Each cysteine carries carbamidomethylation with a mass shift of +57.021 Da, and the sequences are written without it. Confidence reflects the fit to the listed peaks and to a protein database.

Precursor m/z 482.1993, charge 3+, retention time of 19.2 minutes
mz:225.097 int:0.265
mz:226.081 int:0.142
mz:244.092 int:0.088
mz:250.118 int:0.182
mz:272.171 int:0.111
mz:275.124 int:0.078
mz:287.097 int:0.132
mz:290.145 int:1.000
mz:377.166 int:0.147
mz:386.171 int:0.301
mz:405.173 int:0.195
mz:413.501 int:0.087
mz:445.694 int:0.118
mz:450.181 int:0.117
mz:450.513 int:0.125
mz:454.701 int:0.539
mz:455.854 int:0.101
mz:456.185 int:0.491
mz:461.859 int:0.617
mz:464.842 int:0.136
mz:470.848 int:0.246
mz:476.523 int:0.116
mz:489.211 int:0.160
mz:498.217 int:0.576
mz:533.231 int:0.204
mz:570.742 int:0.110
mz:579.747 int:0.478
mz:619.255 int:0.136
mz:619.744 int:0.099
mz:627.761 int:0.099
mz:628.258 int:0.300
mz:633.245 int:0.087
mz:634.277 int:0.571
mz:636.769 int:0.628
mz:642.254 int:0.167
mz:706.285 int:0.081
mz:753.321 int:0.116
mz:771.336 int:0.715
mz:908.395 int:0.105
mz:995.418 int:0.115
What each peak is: 290.145 is y2 +DR, 405.173 is y3 +D, 533.231 is y4 +Q, 634.277 is y5 +T, 771.336 is y6 +H, 386.171 is y6++, 908.395 is y7 +H, 454.701 is y7++, 995.418 is y8 +S, 498.217 is y8++, 579.747 is y9++ +Y, 636.769 is y10++ +N, 287.097 is b2 +[+43.0058]-EN, 753.321 is y6-H2O, 377.166 is y6-H2O++, 445.694 is y7-H2O++, 489.211 is y8-H2O++, 570.742 is y9-H2O++, 627.761 is y10-H2O++, 628.258 is y10-NH3++, 476.523 is precursor-NH3+++, 225.097 is int(SH), 244.092 is int(QD), 275.124 is int(HH)
Leading candidate: [+43.0058]-ENYSHHTQDDR
Certainty: 99%
PTMs: carbamylation on the N-terminus | Monoisotopic mass: 1443.5763 Da | Cleavages seen: 9 of 10 | Organism: Homo sapiens | Precursor neutral mass: 1443.576 Da | Residues the ladder does not order: D10-R11

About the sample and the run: The sample was taken from Homo sapiens. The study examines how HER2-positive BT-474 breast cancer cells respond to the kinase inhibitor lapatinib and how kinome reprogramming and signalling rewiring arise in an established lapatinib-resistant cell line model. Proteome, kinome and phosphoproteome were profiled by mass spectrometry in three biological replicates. Cleaved with trypsin. Fragmentation method: HCD.